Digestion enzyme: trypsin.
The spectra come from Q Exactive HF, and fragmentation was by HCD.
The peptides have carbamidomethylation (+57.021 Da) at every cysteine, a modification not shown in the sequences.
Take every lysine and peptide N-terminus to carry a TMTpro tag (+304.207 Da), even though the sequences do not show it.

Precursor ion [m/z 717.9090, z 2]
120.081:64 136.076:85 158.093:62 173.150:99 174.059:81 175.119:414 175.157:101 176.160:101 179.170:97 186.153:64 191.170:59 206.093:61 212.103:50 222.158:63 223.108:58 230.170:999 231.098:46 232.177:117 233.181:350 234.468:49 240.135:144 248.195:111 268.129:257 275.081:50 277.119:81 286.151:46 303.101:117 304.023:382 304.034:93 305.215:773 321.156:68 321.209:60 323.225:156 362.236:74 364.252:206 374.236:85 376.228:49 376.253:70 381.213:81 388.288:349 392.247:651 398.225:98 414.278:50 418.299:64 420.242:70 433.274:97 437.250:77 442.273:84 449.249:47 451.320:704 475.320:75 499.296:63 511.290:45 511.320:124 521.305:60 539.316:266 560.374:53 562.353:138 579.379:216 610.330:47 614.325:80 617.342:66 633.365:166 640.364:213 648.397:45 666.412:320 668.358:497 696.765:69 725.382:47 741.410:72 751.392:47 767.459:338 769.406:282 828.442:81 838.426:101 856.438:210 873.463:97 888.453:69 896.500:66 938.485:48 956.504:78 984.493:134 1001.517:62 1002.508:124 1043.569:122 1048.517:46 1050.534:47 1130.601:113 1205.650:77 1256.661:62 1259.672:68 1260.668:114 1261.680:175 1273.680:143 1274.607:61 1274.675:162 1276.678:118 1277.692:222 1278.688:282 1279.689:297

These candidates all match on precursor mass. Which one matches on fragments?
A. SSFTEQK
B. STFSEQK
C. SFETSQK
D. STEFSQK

Option C, SFETSQK. How many b and y ions match? 6 for A, 8 for B, 12 for C and 8 for D.

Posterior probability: 99%
Fragment assignments:
451.320 y1
579.379 y2
666.412 y3
767.459 y4
896.500 y5
1043.569 y6
392.247 b1
539.316 b2
668.358 b3
769.406 b4
856.438 b5
984.493 b6
562.353 y2-NH3
648.397 y3-H2O
521.305 b2-H2O
751.392 b4-H2O
838.426 b5-H2O
364.252 a1
511.320 a2
640.364 a3
741.410 a4
828.442 a5
956.504 a6
120.081 imm. F
305.215 cleaved tag